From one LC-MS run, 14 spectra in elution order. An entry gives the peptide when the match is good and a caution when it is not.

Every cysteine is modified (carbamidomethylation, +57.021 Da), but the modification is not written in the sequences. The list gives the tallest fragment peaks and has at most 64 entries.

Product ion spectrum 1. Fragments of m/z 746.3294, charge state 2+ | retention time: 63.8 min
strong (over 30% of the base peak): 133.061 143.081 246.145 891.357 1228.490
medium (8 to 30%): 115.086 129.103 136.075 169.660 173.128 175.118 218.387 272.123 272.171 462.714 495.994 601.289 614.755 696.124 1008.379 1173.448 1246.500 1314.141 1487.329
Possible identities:
1) AAEYM(ox)THAPNGSIN: favoured, 80%
Labelled peaks: [(133.06, "y1"), (246.15, "y2"), (601.29, "y6"), (143.08, "b2"), (272.12, "b3"), (891.36, "b8"), (1246.50, "b12"), (1228.49, "b12-H2O"), (614.76, "b12-H2O^2"), (115.09, "a2"), (136.08, "Y immonium")]

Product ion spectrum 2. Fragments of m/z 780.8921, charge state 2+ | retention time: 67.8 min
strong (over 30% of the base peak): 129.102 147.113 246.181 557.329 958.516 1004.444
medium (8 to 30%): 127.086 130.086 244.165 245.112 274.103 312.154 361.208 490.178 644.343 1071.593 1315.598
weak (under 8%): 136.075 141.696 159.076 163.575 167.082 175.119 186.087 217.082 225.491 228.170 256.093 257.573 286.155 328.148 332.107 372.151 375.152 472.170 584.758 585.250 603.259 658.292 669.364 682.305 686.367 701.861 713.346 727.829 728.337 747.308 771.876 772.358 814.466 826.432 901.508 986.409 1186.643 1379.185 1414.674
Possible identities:
1) ASDTDLGSKEPVDVK: secure, 99%
Labelled peaks: [(147.11, "y1"), (246.18, "y2"), (361.21, "y3"), (557.33, "y5"), (686.37, "y6"), (814.47, "y7"), (901.51, "y8"), (958.52, "y9"), (1071.59, "y10"), (1186.64, "y11"), (644.34, "y12^2"), (701.86, "y13^2"), (159.08, "b2"), (274.10, "b3"), (375.15, "b4"), (490.18, "b5"), (603.26, "b6"), (747.31, "b8"), (1004.44, "b10"), (1315.60, "b13"), (658.29, "b13^2"), (1414.67, "b14"), (129.10, "y1-H2O"), (130.09, "y1-NH3"), (228.17, "y2-H2O"), (256.09, "b3-H2O"), (472.17, "b5-H2O"), (585.25, "b6-H2O"), (771.88, "precursor-H2O^2"), (217.08, "int DT"), (312.15, "int PVD"), (332.11, "int DTD")]

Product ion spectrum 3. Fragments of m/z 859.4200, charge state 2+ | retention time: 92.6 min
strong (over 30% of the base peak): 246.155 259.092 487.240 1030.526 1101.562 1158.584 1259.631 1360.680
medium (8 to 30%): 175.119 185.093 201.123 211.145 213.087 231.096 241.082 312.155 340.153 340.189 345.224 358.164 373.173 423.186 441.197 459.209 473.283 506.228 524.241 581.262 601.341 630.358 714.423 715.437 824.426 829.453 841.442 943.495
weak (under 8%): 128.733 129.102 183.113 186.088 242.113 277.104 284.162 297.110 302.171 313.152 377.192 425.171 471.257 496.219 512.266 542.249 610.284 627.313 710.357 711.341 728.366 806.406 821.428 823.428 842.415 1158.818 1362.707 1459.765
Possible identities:
1) EEVTTGASNDLQQVAR: secure, 99%
Labelled peaks: [(175.12, "y1"), (246.16, "y2"), (345.22, "y3"), (473.28, "y4"), (601.34, "y5"), (714.42, "y6"), (829.45, "y7"), (943.50, "y8"), (1030.53, "y9"), (1101.56, "y10"), (1158.58, "y11"), (1259.63, "y12"), (1360.68, "y13"), (259.09, "b2"), (358.16, "b3"), (459.21, "b4"), (241.08, "b2-H2O"), (340.15, "b3-H2O"), (441.20, "b4-H2O"), (542.25, "b5-H2O"), (231.10, "a2"), (183.11, "int VT-H2O"), (201.12, "int VT"), (284.16, "int VTT-H2O"), (302.17, "int VTT")]

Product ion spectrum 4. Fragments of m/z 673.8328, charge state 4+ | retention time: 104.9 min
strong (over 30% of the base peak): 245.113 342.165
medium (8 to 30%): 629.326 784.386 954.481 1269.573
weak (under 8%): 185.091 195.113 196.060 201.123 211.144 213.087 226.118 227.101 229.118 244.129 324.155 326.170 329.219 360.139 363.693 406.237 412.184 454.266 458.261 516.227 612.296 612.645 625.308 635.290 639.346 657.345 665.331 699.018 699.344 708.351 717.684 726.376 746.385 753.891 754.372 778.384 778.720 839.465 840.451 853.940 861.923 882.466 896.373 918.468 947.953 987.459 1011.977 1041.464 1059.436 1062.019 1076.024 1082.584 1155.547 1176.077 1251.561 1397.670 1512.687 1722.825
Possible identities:
1) SLKEGNPIDKPIYNHETGELDPPE: secure, 99%
Labelled peaks: [(245.11, "y2"), (342.17, "y3"), (201.12, "b2"), (329.22, "b3"), (458.26, "b4"), (629.33, "b6"), (726.38, "b7"), (363.69, "b7^2"), (839.47, "b8"), (954.48, "b9"), (1082.58, "b10"), (853.94, "b15^2"), (918.47, "b16^2"), (612.65, "b16^3"), (665.33, "b18^3"), (1062.02, "b19^2"), (708.35, "b19^3"), (1176.08, "b21^2"), (784.39, "b21^3"), (227.10, "y2-H2O"), (324.16, "y3-H2O"), (612.30, "b6-NH3"), (185.09, "int DP-CO"), (195.11, "int PP"), (211.14, "int PI"), (213.09, "int DP"), (229.12, "int ID"), (244.13, "int DK"), (326.17, "int PID"), (454.27, "int PIDK"), (625.31, "int PIYNH")]

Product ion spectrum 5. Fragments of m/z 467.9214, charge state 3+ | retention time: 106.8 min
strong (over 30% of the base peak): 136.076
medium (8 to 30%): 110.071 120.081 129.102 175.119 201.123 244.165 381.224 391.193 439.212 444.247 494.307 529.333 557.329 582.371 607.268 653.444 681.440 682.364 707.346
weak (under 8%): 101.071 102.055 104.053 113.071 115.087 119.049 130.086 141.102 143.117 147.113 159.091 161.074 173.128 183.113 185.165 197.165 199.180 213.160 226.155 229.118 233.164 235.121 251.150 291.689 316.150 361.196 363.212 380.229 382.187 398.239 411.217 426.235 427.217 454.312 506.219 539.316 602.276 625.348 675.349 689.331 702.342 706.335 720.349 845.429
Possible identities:
1) KVSD(me)LYGMIHPK: favoured, 75%
2) K(me)VSDLYGMIHPK: outside chance, 10%
Too few site-determining ions to place the modification firmly.
Labelled peaks (best match): [(147.11, "y1"), (244.17, "y2"), (381.22, "y3"), (494.31, "y4"), (625.35, "y5"), (682.36, "y6"), (845.43, "y7"), (444.25, "b4"), (557.33, "b5"), (129.10, "y1-H2O"), (130.09, "y1-NH3"), (226.16, "y2-H2O"), (363.21, "y3-H2O"), (426.24, "b4-H2O"), (427.22, "b4-NH3"), (539.32, "b5-H2O"), (529.33, "a5"), (235.12, "int HP"), (251.15, "int IH"), (316.15, "int VSD(me)"), (382.19, "int MIH"), (439.21, "int GMIH"), (104.05, "M immonium"), (110.07, "H immonium"), (136.08, "Y immonium")]

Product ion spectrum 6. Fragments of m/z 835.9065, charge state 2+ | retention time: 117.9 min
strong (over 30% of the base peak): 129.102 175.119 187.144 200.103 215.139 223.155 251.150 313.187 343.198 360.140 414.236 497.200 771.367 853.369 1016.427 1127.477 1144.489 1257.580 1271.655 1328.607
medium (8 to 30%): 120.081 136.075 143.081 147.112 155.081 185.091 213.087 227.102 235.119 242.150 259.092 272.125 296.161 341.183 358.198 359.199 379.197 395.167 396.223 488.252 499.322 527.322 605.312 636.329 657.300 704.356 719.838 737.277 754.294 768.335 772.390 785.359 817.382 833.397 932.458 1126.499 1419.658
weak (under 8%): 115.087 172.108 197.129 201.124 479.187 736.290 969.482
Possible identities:
1) TLQAIQYVQEHPDE: secure, 99%
Labelled peaks: [(360.14, "y3"), (497.20, "y4"), (754.29, "y6"), (853.37, "y7"), (1016.43, "y8"), (1144.49, "y9"), (1257.58, "y10"), (1328.61, "y11"), (215.14, "b2"), (343.20, "b3"), (414.24, "b4"), (527.32, "b5"), (479.19, "y4-H2O"), (736.29, "y6-H2O"), (737.28, "y6-NH3"), (1127.48, "y9-NH3"), (719.84, "y12-H2O^2"), (197.13, "b2-H2O"), (396.22, "b4-H2O"), (187.14, "a2"), (499.32, "a5"), (172.11, "int QA-CO"), (185.09, "int PD-CO"), (200.10, "int QA"), (213.09, "int PD"), (235.12, "int HP"), (242.15, "int LQ"), (313.19, "int LQA"), (395.17, "int QEH"), (136.08, "Y immonium")]

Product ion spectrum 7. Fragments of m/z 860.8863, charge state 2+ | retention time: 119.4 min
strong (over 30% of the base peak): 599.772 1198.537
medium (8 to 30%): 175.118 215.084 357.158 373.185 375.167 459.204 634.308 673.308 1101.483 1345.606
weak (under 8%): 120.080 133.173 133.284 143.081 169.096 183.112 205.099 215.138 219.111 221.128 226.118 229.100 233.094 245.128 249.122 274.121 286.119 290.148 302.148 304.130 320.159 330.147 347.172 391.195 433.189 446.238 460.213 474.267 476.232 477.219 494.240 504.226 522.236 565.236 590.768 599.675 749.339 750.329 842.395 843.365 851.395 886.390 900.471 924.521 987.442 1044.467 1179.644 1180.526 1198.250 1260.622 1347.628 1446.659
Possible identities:
1) AAMTFPGGTHDCWIR via the M+1 peak: probable, 90%
Labelled peaks: [(175.12, "y1"), (634.31, "y4"), (749.34, "y5"), (886.39, "y6"), (987.44, "y7"), (1044.47, "y8"), (1101.48, "y9"), (1198.54, "y10"), (599.77, "y10^2"), (1345.61, "y11"), (673.31, "y11^2"), (1446.66, "y12"), (143.08, "b2"), (274.12, "b3"), (375.17, "b4"), (522.24, "b5"), (1180.53, "y10-H2O"), (590.77, "y10-H2O^2"), (357.16, "b4-H2O"), (504.23, "b5-H2O"), (477.22, "b10-H2O^2"), (347.17, "a4"), (494.24, "a5"), (205.10, "int MT-CO"), (215.08, "int MT-H2O"), (221.13, "int TF-CO"), (233.09, "int MT"), (245.13, "int FP"), (249.12, "int TF"), (286.12, "int AMT-H2O"), (302.15, "int FPG"), (304.13, "int AMT"), (565.24, "int PGGTHD"), (120.08, "F immonium")]

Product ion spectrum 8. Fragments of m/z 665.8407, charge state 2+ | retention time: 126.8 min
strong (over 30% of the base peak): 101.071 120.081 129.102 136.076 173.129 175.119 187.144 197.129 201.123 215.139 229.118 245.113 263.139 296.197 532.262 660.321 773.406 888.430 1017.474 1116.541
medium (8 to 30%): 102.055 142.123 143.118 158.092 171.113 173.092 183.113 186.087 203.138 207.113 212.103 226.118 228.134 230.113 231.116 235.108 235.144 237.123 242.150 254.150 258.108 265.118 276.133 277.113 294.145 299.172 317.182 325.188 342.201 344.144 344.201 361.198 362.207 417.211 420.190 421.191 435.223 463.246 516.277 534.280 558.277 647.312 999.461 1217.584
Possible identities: none found

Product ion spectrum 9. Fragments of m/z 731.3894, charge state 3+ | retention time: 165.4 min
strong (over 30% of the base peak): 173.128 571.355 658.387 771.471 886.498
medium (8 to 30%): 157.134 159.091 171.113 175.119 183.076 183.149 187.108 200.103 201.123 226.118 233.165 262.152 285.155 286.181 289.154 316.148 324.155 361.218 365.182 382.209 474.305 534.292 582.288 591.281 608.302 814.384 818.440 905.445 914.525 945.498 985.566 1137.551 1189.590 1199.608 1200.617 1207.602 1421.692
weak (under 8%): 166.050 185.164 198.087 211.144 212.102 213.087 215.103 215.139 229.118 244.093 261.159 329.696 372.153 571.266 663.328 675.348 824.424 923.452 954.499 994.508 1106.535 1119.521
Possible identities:
1) LGNPPE(me)PVSSGGTVDLSPLVSR: uncertain, 40%
Labelled peaks: [(175.12, "y1"), (262.15, "y2"), (361.22, "y3"), (474.31, "y4"), (571.36, "y5"), (286.18, "y5^2"), (658.39, "y6"), (329.70, "y6^2"), (771.47, "y7"), (886.50, "y8"), (985.57, "y9"), (954.50, "y19^2"), (171.11, "b2"), (285.16, "b3"), (382.21, "b4"), (818.44, "b8"), (1207.60, "b13"), (1421.69, "b15"), (945.50, "y19-H2O^2"), (365.18, "b4-NH3"), (1189.59, "b13-H2O"), (173.13, "int TV-CO"), (183.15, "int PL-CO"), (187.11, "int VS"), (201.12, "int TV"), (211.14, "int PL"), (212.10, "int NP"), (215.10, "int VD"), (229.12, "int DL"), (316.15, "int TVD"), (534.29, "int PPE(me)PV")]

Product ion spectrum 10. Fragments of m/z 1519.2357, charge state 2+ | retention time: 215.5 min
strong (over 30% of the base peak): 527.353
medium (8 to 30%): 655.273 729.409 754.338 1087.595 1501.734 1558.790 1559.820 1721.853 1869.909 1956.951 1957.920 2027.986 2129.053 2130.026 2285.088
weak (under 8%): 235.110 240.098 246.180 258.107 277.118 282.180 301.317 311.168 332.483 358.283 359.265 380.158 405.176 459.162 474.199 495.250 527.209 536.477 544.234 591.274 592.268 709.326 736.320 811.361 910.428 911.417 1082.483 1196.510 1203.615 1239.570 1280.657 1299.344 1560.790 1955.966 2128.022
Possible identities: unknown

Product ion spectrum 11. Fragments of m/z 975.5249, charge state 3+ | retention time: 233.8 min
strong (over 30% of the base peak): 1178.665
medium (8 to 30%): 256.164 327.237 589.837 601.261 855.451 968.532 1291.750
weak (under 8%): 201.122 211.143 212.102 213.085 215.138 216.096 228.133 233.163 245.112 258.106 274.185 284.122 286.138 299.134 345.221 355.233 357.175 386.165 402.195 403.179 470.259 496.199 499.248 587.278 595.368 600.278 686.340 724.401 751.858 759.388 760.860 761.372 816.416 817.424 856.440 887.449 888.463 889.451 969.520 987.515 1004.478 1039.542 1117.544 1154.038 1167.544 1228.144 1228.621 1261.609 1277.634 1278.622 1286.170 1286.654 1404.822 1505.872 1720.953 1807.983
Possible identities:
1) IAAVDSEGNFLSSQ(deam)VLIPILMEHLAVR via the M+1 peak: uncertain, 50%
2) IAAVDSEGNFLSSQVLIPILMEHLAVR via the M+2 peak: outside chance, 30%
3) IAAVDSEGN(deam)FLSSQVLIPILMEHLAVR via the M+1 peak: outside chance, 10%
The 1 Da shift has two readings: isotope or deamidation.
Labelled peaks (best match): [(274.19, "y2"), (345.22, "y3"), (595.37, "y5"), (724.40, "y6"), (855.45, "y7"), (968.53, "y8"), (1178.67, "y10"), (589.84, "y10^2"), (1291.75, "y11"), (1404.82, "y12"), (256.16, "b3"), (355.23, "b4"), (470.26, "b5"), (686.34, "b7"), (1004.48, "b10"), (1117.54, "b11"), (327.24, "a4"), (969.52, "precursor-NH3^3"), (201.12, "int LS"), (211.14, "int IP"), (286.14, "int AVD"), (357.18, "int AAVD"), (403.18, "int SSQ(deam)V")]

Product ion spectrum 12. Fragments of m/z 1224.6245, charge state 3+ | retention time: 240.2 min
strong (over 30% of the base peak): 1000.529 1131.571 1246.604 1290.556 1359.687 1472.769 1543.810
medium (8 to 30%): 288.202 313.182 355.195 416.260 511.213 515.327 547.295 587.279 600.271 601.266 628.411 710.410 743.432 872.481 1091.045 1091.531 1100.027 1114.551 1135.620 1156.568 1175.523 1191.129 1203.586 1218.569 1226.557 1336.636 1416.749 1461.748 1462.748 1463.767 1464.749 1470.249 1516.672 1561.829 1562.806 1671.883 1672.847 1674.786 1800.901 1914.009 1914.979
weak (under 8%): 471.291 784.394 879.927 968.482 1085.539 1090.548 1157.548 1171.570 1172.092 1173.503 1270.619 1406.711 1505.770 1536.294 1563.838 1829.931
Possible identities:
1) ANVNDM(ox)VSKAEDPEKILEQAIIDMQEDLVQLR via the M+1 peak: probable, 90%
Labelled peaks: [(288.20, "y2"), (416.26, "y3"), (515.33, "y4"), (628.41, "y5"), (743.43, "y6"), (872.48, "y7"), (1000.53, "y8"), (1131.57, "y9"), (1246.60, "y10"), (1359.69, "y11"), (1472.77, "y12"), (1543.81, "y13"), (1671.88, "y14"), (1800.90, "y15"), (1914.01, "y16"), (1191.13, "y20^2"), (1505.77, "y26^2"), (1175.52, "b11"), (1290.56, "b12"), (1516.67, "b14"), (1100.03, "b20^2"), (1156.57, "b21^2"), (1270.62, "b23^2"), (1114.55, "y9-NH3"), (1226.56, "b12-CH4SO"), (1091.53, "b20-NH3^2"), (355.20, "int PEK")]

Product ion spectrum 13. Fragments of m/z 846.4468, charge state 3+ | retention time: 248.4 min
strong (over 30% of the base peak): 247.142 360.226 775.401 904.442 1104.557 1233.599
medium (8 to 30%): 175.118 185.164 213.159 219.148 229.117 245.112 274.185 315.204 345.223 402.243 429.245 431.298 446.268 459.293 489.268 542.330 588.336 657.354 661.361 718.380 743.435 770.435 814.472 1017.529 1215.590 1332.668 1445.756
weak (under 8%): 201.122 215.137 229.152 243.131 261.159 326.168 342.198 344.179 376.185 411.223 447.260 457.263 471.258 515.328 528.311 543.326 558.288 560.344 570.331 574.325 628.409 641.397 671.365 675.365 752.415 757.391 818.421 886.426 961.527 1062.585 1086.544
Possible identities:
1) LETLIEAIENEGYTFADLIGAVR: probable, 90%
Labelled peaks: [(175.12, "y1"), (274.19, "y2"), (345.22, "y3"), (402.24, "y4"), (515.33, "y5"), (628.41, "y6"), (743.44, "y7"), (814.47, "y8"), (961.53, "y9"), (1062.59, "y10"), (243.13, "b2"), (344.18, "b3"), (457.26, "b4"), (326.17, "b3-H2O"), (752.42, "b7-H2O"), (215.14, "a2")]

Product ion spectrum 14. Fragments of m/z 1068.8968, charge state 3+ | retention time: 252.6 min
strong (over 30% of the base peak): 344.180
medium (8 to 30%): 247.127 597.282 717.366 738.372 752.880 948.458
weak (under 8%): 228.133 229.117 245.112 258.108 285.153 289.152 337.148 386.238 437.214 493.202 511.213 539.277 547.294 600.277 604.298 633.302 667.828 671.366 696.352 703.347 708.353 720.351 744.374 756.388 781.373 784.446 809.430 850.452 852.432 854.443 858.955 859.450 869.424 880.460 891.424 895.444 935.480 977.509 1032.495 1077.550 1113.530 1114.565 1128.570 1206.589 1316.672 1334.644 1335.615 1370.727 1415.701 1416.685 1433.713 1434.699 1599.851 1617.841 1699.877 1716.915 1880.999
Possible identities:
1) QPQSSPLPLEEQVAIVYAGVNGLLDEIPVE: probable, 90%
Labelled peaks: [(247.13, "y2"), (344.18, "y3"), (738.37, "b7"), (1077.55, "b10"), (1206.59, "b11"), (1334.64, "b12"), (1433.71, "b13"), (1617.84, "b15"), (1716.92, "b16"), (229.12, "y2-H2O"), (337.15, "b3-NH3"), (511.21, "b5-NH3"), (1415.70, "b13-H2O"), (1416.69, "b13-NH3"), (1699.88, "b16-NH3"), (228.13, "int QV"), (258.11, "int EQ"), (285.15, "int NGL"), (597.28, "int PLEEQ"), (696.35, "int PLEEQV")]

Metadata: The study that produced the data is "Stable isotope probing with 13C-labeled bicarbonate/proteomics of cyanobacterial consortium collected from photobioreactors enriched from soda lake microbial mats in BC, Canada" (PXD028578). The analysed material came from Phormidium sp. OSCR. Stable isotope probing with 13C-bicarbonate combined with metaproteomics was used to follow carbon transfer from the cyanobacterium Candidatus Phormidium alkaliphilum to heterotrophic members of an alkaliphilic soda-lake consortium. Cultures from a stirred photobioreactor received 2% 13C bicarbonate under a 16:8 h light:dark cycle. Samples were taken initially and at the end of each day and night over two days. The sample: material: cell pellet; treatment: 13C-bicarbonate (2% 13C); setting: stirred photobioreactor, 16:8 h light:dark. Peptides were produced with trypsin as the protease. Precursors were fragmented using HCD; instrument: Q Exactive.